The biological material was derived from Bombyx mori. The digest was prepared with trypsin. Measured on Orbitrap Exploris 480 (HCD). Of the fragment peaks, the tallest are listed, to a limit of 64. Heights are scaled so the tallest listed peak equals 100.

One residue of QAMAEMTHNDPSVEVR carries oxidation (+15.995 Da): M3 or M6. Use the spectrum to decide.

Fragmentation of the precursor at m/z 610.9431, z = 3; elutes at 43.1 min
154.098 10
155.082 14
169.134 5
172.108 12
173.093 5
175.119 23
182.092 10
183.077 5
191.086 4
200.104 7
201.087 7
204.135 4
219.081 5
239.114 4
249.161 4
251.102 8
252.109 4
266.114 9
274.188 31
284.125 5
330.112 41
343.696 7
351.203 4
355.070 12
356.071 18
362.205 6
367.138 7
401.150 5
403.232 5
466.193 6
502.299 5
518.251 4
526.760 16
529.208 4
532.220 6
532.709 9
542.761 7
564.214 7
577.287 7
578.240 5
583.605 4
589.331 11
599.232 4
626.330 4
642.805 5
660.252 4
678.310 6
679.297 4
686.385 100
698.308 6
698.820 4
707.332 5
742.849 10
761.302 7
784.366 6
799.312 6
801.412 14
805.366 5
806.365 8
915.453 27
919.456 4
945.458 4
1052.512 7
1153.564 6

The location is M3: QAM[Oxidation]AEMTHNDPSVEVR. A modification at M3 accounts for y11 2+ at 642.805, y12 2+ at 707.332 and y13 2+ at 742.849, whereas one at M6 does not.

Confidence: 99%
Explained peaks: 175.119 (y1) | 274.188 (y2) | 403.232 (y3) | 502.299 (y4) | 589.331 (y5) | 686.385 (y6) | 343.696 (y6 2+) | 801.412 (y7) | 915.453 (y8) | 1052.512 (y9) | 526.760 (y9 2+) | 1153.564 (y10) | 577.287 (y10 2+) | 642.805 (y11 2+) | 707.332 (y12 2+) | 742.849 (y13 2+) | 200.104 (b2) | 518.251 (y9-NH3 2+) | 182.092 (b2-H2O) | 183.077 (b2-NH3) | 330.112 (b3-NH3) | 401.150 (b4-NH3) | 529.208 (b5-H2O) | 660.252 (b6-H2O) | 761.302 (b7-H2O) | 564.214 (b10-H2O 2+) | 172.108 (a2) | 173.093 (internal AE-CO) | 191.086 (internal AM[Oxidation]-CO) | 201.087 (internal AE) | 219.081 (internal AM[Oxidation]) | 239.114 (internal TH) | 252.109 (internal HN) | 367.138 (internal HND)